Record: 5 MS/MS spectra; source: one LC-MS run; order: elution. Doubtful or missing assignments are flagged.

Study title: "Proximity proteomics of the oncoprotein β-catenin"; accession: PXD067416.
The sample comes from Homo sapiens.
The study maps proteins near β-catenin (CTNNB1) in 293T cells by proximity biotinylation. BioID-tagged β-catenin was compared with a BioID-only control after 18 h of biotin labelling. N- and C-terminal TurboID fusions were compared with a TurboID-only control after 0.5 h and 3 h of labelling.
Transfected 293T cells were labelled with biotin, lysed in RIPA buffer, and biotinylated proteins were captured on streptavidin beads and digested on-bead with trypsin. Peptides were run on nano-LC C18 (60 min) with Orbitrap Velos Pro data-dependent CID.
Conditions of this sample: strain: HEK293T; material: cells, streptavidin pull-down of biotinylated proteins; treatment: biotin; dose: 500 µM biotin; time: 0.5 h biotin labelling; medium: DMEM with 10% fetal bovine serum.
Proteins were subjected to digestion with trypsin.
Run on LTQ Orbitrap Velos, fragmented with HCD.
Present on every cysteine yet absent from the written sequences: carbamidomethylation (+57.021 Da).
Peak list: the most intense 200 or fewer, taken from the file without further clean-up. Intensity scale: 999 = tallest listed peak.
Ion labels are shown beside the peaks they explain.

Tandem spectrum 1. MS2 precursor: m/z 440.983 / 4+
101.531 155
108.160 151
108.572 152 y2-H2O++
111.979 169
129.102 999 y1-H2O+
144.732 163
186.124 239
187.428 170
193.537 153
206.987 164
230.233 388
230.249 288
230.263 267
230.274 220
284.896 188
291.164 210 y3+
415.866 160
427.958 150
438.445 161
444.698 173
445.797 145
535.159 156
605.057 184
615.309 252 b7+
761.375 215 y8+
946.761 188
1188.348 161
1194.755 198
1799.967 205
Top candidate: KTAEAGGVTGKGQDGIGSK
Confidence: 60%

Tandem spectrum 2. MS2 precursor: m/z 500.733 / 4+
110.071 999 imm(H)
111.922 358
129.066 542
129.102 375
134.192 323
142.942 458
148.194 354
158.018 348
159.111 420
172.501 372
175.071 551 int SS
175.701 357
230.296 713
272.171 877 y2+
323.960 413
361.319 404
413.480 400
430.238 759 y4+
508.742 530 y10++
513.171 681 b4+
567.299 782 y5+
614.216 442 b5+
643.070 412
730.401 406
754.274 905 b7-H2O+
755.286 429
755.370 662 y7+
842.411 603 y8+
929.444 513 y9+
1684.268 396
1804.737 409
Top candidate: MDHETASVLSSSSTHSAPR
Confidence: 99%
Share of listed intensity explained: 51%; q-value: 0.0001; Order taken from the database: M1-E4, A6-L9, S13-T14, S16-A17, P18-R19

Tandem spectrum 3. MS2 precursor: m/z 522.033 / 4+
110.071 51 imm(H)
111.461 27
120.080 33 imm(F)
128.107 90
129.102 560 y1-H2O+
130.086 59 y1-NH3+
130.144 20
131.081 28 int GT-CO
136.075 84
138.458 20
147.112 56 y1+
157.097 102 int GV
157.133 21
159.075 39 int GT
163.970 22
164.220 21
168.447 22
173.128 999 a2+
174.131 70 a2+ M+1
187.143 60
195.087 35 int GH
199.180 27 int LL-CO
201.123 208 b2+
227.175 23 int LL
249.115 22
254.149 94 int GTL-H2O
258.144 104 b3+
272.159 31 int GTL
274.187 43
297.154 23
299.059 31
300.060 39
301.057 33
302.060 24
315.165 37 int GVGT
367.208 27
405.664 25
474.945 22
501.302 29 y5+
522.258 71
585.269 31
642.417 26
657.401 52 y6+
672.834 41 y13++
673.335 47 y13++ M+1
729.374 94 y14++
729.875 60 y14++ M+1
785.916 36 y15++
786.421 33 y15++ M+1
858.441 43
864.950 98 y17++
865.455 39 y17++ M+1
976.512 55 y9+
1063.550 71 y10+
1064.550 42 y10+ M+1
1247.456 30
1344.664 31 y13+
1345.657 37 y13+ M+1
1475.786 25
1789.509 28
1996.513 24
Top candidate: SIGVGTLLSGHSGFDRPSAVK
Confidence: 99%
Share of listed intensity explained: 78%; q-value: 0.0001; Order taken from the database: S1-I2, G5-T6, S9-H11, G13-D15, P17-V20

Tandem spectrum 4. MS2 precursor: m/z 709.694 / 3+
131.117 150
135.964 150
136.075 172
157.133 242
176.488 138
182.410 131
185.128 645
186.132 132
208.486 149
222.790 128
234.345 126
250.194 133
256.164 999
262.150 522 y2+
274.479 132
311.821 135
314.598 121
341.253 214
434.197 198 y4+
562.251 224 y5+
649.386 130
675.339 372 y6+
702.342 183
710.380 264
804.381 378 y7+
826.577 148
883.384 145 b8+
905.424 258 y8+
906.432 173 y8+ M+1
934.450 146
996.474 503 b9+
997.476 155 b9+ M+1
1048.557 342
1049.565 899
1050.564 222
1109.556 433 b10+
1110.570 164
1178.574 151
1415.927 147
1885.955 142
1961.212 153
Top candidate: (ac)-ASNPERGEILLTELQGDSR
Confidence: 99%
Share of listed intensity explained: 32%; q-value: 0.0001; Order taken from the database: A1-E8, G16-D17, S18-R19

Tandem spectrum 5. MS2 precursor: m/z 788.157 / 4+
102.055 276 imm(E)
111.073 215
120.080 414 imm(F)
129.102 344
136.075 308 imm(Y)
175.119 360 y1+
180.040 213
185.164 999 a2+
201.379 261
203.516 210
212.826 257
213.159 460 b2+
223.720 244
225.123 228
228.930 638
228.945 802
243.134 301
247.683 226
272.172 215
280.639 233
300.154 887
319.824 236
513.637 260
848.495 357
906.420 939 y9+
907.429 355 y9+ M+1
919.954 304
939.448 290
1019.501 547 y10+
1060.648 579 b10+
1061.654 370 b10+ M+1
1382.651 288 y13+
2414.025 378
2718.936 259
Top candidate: VLSPLRSPPLIGSESAYESFLSADDKASGR
Confidence: 60%